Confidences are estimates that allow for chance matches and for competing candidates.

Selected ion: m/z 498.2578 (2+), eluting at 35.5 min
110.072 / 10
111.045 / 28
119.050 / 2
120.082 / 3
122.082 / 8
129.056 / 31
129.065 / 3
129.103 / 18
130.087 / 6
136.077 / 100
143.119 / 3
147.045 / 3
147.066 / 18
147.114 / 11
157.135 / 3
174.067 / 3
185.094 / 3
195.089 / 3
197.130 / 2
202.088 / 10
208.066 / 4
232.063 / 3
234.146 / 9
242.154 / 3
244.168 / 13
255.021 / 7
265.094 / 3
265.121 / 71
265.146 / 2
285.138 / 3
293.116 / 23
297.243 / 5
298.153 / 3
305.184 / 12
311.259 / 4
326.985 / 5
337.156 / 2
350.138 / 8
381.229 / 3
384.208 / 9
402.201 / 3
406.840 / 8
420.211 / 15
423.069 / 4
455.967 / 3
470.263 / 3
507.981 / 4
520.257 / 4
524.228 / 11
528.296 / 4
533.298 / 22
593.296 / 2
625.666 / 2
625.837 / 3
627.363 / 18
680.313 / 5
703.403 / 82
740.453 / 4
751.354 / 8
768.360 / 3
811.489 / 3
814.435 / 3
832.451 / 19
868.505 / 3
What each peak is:
| m/z | ion |
|---|---|
| 147.114 | y1 +K |
| 234.146 | y2 +S |
| 305.184 | y3 +A |
| 420.211 | y4 +D |
| 533.298 | y5 +L |
| 703.403 | y7 +GI |
| 832.451 | y8 +E |
| 293.116 | b2 +YE |
| 350.138 | b3 +G |
| 129.103 | y1-H2O |
| 130.087 | y1-NH3 |
| 402.201 | y4-H2O |
| 814.435 | y8-H2O |
| 265.121 | a2 |
| 136.077 | imm(Y) |
Rank 1: YEGILDASK, secure, 99%
Modified residues: none
Chemical formula: C44H70N10O16
Precursor error: +3.9 ppm
Cleavages seen: 8 of 8
Protein: Protein phosphatase Slingshot homolog 1 (SSH1, Q8WYL5)
Position in protein: 443-451
Taxon: Homo sapiens
Order taken from the database: none

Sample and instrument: Taxon: Homo sapiens. The spectra were recorded with HCD fragmentation.